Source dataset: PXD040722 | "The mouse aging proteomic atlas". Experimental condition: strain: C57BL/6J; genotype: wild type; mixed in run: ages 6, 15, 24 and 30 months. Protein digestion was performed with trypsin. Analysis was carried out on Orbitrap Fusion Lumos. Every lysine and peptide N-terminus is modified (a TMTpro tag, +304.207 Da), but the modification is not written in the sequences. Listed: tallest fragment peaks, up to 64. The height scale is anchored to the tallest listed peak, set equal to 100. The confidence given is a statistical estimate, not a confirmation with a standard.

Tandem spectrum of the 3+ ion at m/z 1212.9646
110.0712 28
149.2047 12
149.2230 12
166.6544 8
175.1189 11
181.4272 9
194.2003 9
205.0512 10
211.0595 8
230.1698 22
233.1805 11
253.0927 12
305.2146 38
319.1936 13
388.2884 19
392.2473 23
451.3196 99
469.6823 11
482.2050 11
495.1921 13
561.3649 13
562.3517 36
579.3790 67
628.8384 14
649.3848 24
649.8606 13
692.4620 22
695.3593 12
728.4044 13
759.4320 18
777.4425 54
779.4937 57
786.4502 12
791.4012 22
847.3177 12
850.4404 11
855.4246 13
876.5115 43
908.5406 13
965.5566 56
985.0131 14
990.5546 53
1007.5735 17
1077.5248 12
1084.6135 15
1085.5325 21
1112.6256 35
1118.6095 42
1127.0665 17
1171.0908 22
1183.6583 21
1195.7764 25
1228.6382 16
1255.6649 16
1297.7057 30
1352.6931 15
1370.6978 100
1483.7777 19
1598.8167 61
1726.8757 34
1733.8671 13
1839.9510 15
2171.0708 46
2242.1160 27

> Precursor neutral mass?
3635.872 Da, obtained as 3 × (m/z − 1.00728).

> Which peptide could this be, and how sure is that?
1. SGLSQVNQHDIDQLQSDAVNAFGESLQK (prob. 99%)

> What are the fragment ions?
110.0712  immonium H
253.0927  internal HD
305.2146  tag ion
392.2473  b_1
451.3196  y_1
495.1921  internal NQHD
561.3649  y_2-18
562.3517  b_3
579.3790  y_2
649.3848  b_4
692.4620  y_3
759.4320  b_5-18
777.4425  b_5
779.4937  y_4
791.4012  b_12-17^2+
855.4246  b_13-17^2+
876.5115  b_6
908.5406  y_5
965.5566  y_6
990.5546  b_7
1085.5325  b_17^2+
1112.6256  y_7
1118.6095  b_8
1183.6583  y_8
1255.6649  b_9
1297.7057  y_9
1352.6931  b_10-18
1370.6978  b_10
1483.7777  b_11
1598.8167  b_12
1726.8757  b_13
1839.9510  b_14

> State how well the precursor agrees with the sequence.
Since the calculated m/z is 1212.9632, the error works out to +1.2 ppm.